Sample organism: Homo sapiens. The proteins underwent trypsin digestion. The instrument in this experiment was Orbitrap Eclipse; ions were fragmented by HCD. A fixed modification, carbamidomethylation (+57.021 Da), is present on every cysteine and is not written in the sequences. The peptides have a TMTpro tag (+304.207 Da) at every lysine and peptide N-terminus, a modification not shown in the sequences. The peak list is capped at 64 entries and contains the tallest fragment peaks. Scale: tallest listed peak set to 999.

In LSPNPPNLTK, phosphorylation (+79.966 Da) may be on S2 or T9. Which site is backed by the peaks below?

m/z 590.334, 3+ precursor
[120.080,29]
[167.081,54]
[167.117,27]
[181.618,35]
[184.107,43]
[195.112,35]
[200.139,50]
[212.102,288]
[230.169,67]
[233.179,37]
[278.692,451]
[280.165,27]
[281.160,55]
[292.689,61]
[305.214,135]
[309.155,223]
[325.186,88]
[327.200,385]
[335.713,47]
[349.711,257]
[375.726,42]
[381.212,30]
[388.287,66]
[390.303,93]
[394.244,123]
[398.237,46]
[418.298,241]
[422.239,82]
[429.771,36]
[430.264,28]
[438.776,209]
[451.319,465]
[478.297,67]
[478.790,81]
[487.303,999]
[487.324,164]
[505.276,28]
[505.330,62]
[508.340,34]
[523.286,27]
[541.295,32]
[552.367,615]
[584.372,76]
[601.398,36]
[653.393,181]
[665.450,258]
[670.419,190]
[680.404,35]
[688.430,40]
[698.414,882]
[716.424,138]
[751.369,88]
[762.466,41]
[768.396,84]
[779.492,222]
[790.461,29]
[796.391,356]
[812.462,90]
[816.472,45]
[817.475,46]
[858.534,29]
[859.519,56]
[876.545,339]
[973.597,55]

The position is S2, as in LS[Phospho]PNPPNLTK. On the basis of y6++ at 487.303, y2 at 552.367 and b4 at 796.391, the site that fits is S2, not T9.

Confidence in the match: 99%
Annotated peaks: 167.117 is int. PP-CO, 184.107 is int. PN-CO, 195.112 is int. PP, 212.102 is int. PN, 305.214 is whole tag, 309.155 is int. PNP, 325.186 is int. PNL, 390.303 is a1, 418.298 is b1, 422.239 is int. PPNL, 429.771 is y5-H2O++, 430.264 is y5-NH3++, 438.776 is y5++, 451.319 is y1, 478.297 is y6-H2O++, 478.790 is y6-NH3++, 487.303 is y6++, 487.324 is b2-H3PO4, 523.286 is int. PPNLT, 552.367 is y2, 584.372 is b3-H3PO4, 665.450 is y3, 698.414 is b4-H3PO4, 762.466 is y4-NH3, 768.396 is a4, 779.492 is y4, 796.391 is b4, 858.534 is y5-H2O, 859.519 is y5-NH3, 876.545 is y5, 973.597 is y6